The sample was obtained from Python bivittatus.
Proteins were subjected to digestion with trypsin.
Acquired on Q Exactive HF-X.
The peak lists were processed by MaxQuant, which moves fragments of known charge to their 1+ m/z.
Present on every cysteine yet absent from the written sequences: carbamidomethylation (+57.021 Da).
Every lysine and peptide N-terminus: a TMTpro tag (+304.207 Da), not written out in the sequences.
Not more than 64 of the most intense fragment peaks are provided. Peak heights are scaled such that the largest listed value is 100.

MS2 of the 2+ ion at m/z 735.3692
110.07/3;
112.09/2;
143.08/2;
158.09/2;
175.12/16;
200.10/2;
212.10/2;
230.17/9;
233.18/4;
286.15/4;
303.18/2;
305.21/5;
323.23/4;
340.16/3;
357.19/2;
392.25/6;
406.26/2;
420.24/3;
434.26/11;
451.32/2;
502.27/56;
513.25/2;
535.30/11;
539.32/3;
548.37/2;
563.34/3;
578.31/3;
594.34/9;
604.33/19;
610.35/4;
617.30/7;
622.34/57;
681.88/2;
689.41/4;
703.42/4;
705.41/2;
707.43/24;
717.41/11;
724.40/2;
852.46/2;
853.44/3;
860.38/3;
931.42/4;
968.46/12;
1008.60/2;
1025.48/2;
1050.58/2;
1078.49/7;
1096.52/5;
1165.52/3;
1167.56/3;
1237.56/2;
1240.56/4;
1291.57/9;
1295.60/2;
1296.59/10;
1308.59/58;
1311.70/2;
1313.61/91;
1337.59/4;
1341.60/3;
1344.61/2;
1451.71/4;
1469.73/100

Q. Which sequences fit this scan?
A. SFANEDGAAQR - 0.99

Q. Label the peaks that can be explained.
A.
175.12,y1
303.18,y2
502.27,y5
617.30,y6
860.38,y8
931.42,y9
1078.49,y10
392.25,b1
539.32,b2
610.35,b3
724.40,b4
853.44,b5
968.46,b6
1025.48,b7
1096.52,b8
1167.56,b9
158.09,y1-NH3
286.15,y2-NH3
357.19,y3-NH3
1469.73,precursor
200.10,internal GAA
112.09,imm. R-NH3
305.21,cleaved tag

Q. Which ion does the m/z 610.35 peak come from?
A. The peak at m/z 610.35 comes from b3, that is, the first 3 residues (SFA), charge 1+.